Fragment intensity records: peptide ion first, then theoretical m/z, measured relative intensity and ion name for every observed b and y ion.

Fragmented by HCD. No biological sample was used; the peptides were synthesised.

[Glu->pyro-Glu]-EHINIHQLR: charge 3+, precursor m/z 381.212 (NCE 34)
175.119 31.01 <y1+>
249.098 100.00 <b2+>
277.164 33.01 <y4++>
288.203 25.00 <y2+>
333.706 6.00 <y5++>
362.182 21.00 <b3+>
390.727 12.00 <y6++>
416.262 58.98 <y3+>
447.269 4.00 <y7++>
476.225 33.01 <b4+>
553.320 46.00 <y4+>
589.309 5.00 <b5+>
666.405 6.00 <y5+>
780.448 11.00 <y6+>

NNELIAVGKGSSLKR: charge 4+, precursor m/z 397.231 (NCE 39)
152.111 2.00 <y2++>
175.119 75.00 <y1+>
229.093 12.00 <b2+>
252.169 1.00 <y4++>
278.171 3.00 <y8+++>
295.685 2.00 <y5++>
303.214 13.00 <y2+>
311.194 3.00 <y9+++>
324.195 10.00 <y6++>
334.873 4.00 <y10+++>
358.136 11.00 <b3+>
372.568 2.00 <y11+++>
388.243 20.00 <y7++>
416.298 5.00 <y3+>
416.754 66.02 <y8++>
466.288 31.01 <y9++>
471.220 2.00 <b4+>
501.806 37.99 <y10++>
503.330 11.00 <y4+>
558.348 4.00 <y11++>
590.362 17.00 <y5+>
647.383 100.00 <y6+>
775.478 7.00 <y7+>
832.500 33.01 <y8+>
931.568 4.00 <y9+>
1002.605 2.00 <y10+>

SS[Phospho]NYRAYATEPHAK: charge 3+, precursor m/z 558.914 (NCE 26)
147.113 21.00 <y1+>
218.150 26.00 <y2+>
226.634 7.00 <y4++>
255.038 9.00 <b2+>
341.680 26.00 <y6++>
344.626 7.00 <b5++>
377.198 8.00 <y7++>
380.145 4.00 <b6++>
452.262 100.00 <y4+>
458.730 7.00 <y8++>
461.676 5.00 <b7++>
572.299 13.00 <y10++>
581.304 24.00 <y5+>
653.831 27.00 <y11++>
682.352 77.00 <y6+>
710.852 36.01 <y12++>
753.389 64.01 <y7+>
794.351 11.00 <y13++>
916.452 11.00 <y8+>
922.345 8.00 <b7+>

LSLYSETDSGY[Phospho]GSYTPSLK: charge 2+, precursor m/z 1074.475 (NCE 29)
147.113 4.00 <y1+>
201.123 5.00 <b2+>
260.197 3.00 <y2+>
314.207 18.99 <b3+>
444.282 100.00 <y4+>
477.271 6.00 <b4+>
545.329 25.00 <y5+>
708.393 5.00 <y6+>
795.425 12.00 <y7+>
852.446 31.01 <y8+>
1095.476 4.00 <y9+>
1152.497 25.00 <y10+>
1239.529 35.01 <y11+>
1354.556 29.00 <y12+>
1455.604 30.00 <y13+>
1584.646 6.00 <y14+>
1671.679 26.00 <y15+>
1834.742 5.00 <y16+>

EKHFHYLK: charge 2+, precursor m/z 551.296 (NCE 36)
147.113 100.00 <y1+>
258.145 16.00 <b2+>
260.197 41.99 <y2+>
395.204 6.00 <b3+>
422.727 50.00 <y6++>
423.260 37.01 <y3+>
560.319 56.98 <y4+>
679.331 7.00 <b5+>
707.388 50.00 <y5+>
842.394 13.00 <b6+>
844.446 54.00 <y6+>
955.478 6.00 <b7+>

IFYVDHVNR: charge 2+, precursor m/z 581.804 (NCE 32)
175.119 10.00 <y1+>
261.160 56.98 <b2+>
263.148 7.00 <y4++>
289.162 9.00 <y2+>
320.662 8.00 <y5++>
370.196 13.00 <y6++>
388.230 10.00 <y3+>
424.223 15.00 <b3+>
451.728 54.00 <y7++>
525.289 75.98 <y4+>
638.318 1.00 <b5+>
640.316 60.01 <y5+>
739.385 52.98 <y6+>
775.377 2.00 <b6+>
874.446 1.00 <b7+>
902.448 100.00 <y7+>
988.489 1.00 <b8+>
1049.516 21.00 <y8+>

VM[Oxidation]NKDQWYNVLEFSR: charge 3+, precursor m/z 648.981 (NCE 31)
175.119 7.00 <y1+>
245.128 8.00 <b4++>
247.111 8.00 <b2+>
262.151 4.00 <y2+>
326.177 1.00 <y5++>
409.219 22.00 <y3+>
459.711 7.00 <b7++>
489.249 3.00 <b4+>
538.262 49.00 <y4+>
541.242 8.00 <b8++>
598.264 11.00 <b9++>
604.276 3.00 <b5+>
607.304 2.00 <y9++>
647.798 10.00 <b10++>
651.346 100.00 <y5+>
704.340 2.00 <b11++>
732.334 6.00 <b6+>
750.414 36.01 <y6+>
849.915 3.00 <y13++>
864.457 68.02 <y7+>
918.414 15.00 <b7+>
923.433 2.00 <y14++>
1027.521 22.00 <y8+>
1081.477 5.00 <b8+>
1195.520 3.00 <b9+>
1213.600 4.00 <y9+>

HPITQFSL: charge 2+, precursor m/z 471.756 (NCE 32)
110.071 30.00 <immonium H>
132.102 100.00 <y1+>
219.134 70.02 <y2+>
235.119 38.99 <b2+>
348.203 21.00 <b3+>
449.251 16.00 <b4+>
577.309 95.02 <b5+>
724.378 37.01 <b6+>